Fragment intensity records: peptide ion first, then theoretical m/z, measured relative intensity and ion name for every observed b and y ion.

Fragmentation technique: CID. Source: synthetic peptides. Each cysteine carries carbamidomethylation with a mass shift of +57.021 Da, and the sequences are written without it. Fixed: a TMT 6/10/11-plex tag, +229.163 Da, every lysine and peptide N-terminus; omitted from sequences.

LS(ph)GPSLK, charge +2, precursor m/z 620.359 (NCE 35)
1) <peak mz="343.254" i="17"/> = b1
2) <peak mz="376.276" i="17"/> = y1
3) <peak mz="489.360" i="7"/> = y2
4) <peak mz="510.253" i="18"/> = b2
5) <peak mz="567.274" i="6"/> = b3
6) <peak mz="576.392" i="3"/> = y3
7) <peak mz="673.445" i="18"/> = y4
8) <peak mz="730.466" i="100"/> = y5
9) <peak mz="751.359" i="1"/> = b5
10) <peak mz="864.443" i="1"/> = b6
11) <peak mz="897.464" i="5"/> = y6

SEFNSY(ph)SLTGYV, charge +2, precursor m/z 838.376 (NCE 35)
1) <peak mz="281.150" i="9"/> = y2
2) <peak mz="317.202" i="15"/> = b1
3) <peak mz="338.171" i="6"/> = y3
4) <peak mz="439.219" i="15"/> = y4
5) <peak mz="552.303" i="6"/> = y5
6) <peak mz="593.313" i="15"/> = b3
7) <peak mz="639.335" i="18"/> = y6
8) <peak mz="707.356" i="100"/> = b4
9) <peak mz="794.388" i="94"/> = b5
10) <peak mz="969.396" i="9"/> = y8
11) <peak mz="1037.418" i="32"/> = b6
12) <peak mz="1083.439" i="6"/> = y9
13) <peak mz="1124.450" i="12"/> = b7
14) <peak mz="1237.534" i="35"/> = b8
15) <peak mz="1338.582" i="29"/> = b9
16) <peak mz="1395.603" i="18"/> = b10

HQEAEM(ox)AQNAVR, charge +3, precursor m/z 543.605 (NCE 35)
1) <peak mz="175.119" i="6"/> = y1
2) <peak mz="230.137" i="3"/> = y4²⁺
3) <peak mz="248.147" i="7"/> = b2²⁺
4) <peak mz="274.187" i="13"/> = y2
5) <peak mz="294.167" i="3"/> = y5²⁺
6) <peak mz="312.669" i="27"/> = b3²⁺
7) <peak mz="329.685" i="4"/> = y6²⁺
8) <peak mz="345.224" i="14"/> = y3
9) <peak mz="348.187" i="47"/> = b4²⁺
10) <peak mz="367.229" i="21"/> = b1
11) <peak mz="403.203" i="24"/> = y7²⁺
12) <peak mz="412.709" i="73"/> = b5²⁺
13) <peak mz="459.267" i="47"/> = y4
14) <peak mz="467.724" i="11"/> = y8²⁺
15) <peak mz="486.226" i="100"/> = b6²⁺
16) <peak mz="495.288" i="10"/> = b2
17) <peak mz="503.243" i="13"/> = y9²⁺
18) <peak mz="521.745" i="51"/> = b7²⁺
19) <peak mz="585.774" i="17"/> = b8²⁺
20) <peak mz="587.326" i="37"/> = y5
21) <peak mz="624.330" i="17"/> = b3
22) <peak mz="631.793" i="7"/> = y11²⁺
23) <peak mz="642.796" i="24"/> = b9²⁺
24) <peak mz="658.363" i="49"/> = y6
25) <peak mz="678.314" i="34"/> = b10²⁺
26) <peak mz="695.367" i="20"/> = b4
27) <peak mz="727.848" i="16"/> = b11²⁺
28) <peak mz="805.398" i="27"/> = y7
29) <peak mz="824.410" i="19"/> = b5
30) <peak mz="934.441" i="11"/> = y8
31) <peak mz="971.445" i="1"/> = b6
32) <peak mz="1005.478" i="4"/> = y9
33) <peak mz="1042.483" i="3"/> = b7

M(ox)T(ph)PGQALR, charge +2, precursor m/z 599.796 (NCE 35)
1) <peak mz="175.119" i="1"/> = y1
2) <peak mz="288.203" i="3"/> = y2
3) <peak mz="359.240" i="2"/> = y3
4) <peak mz="377.206" i="1"/> = b1
5) <peak mz="411.697" i="1"/> = y7²⁺
6) <peak mz="487.299" i="2"/> = y4
7) <peak mz="558.220" i="24"/> = b2
8) <peak mz="641.373" i="100"/> = y6
9) <peak mz="712.294" i="2"/> = b4
10) <peak mz="840.352" i="2"/> = b5
11) <peak mz="911.390" i="2"/> = b6
12) <peak mz="1024.474" i="2"/> = b7